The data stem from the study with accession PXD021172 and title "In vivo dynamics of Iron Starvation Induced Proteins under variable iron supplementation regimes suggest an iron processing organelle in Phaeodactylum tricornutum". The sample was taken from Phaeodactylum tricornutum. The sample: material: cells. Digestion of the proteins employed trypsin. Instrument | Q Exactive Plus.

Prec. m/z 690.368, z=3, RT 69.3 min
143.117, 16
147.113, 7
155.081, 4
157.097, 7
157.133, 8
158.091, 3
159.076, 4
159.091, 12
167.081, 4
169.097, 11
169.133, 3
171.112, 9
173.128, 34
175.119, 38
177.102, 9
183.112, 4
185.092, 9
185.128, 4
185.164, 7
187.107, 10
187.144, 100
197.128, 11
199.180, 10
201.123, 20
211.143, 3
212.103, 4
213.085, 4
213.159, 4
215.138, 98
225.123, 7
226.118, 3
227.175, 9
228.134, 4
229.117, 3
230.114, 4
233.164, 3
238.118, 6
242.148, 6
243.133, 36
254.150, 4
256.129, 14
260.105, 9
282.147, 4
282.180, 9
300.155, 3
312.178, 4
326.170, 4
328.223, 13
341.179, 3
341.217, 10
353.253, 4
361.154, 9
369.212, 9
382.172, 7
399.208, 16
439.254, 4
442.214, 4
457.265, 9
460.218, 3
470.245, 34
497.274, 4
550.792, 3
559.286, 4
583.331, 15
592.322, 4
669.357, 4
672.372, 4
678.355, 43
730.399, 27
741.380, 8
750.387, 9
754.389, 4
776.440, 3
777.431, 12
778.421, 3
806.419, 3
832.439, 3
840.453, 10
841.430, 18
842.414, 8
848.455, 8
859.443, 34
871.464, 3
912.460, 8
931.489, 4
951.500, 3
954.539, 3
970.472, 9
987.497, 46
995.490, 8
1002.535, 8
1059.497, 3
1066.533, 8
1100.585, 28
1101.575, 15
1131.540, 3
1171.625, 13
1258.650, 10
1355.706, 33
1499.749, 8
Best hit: TLIELGSPSALQEFIASHR
ID confidence: 0.90
Modifications: none
Cleavages seen: 16 of 18
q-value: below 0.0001
Precursor neutral mass: 2068.082 Da
Residues whose order the peaks leave open: T1-L2, G6-S7
Labelled peaks: int LG-CO (143.117); int SP-CO (157.097); int AL-CO (157.133); y1-NH3 (158.091); int SA (159.076); int SP-H2O (167.081); int LG (171.112); y1 (175.119); int SP (185.092); int AL (185.128); a2 (187.144); b2-H2O (197.128); int LI-CO (199.180); b2 (215.138); int IE-H2O (225.123); int LI (227.175); int PSA-H2O (238.118); int LQ (242.148); int IE (243.133); int PSA (256.129); int ELG-H2O (282.147); int ELG (300.155); y2 (312.178); b3 (328.223); int PSAL (369.212); y3 (399.208); b4-H2O (439.254); b4 (457.265); y4 (470.245); int PSALQ (497.274); y9^2 (550.792); y5 (583.331); y12-H2O^2 (669.357); y12^2 (678.355); y6 (730.399); y14-H2O^2 (741.380); y14^2 (750.387); y7-H2O (841.430); y7-NH3 (842.414); y7 (859.443); b10-H2O (951.500); y8-NH3 (970.472); y8 (987.497); y9 (1100.585); y10 (1171.625); y11 (1258.650); y12 (1355.706); y14 (1499.749)
Probable co-eluting peptide: TVC[+57.0215]VVPAIVAM[+15.9949]ASGIM[+15.9949]VYR (3+, m/z 690.36): b2 (201.123); b3 (361.154); y6 (754.389); y8 (912.460); y9 (1059.497)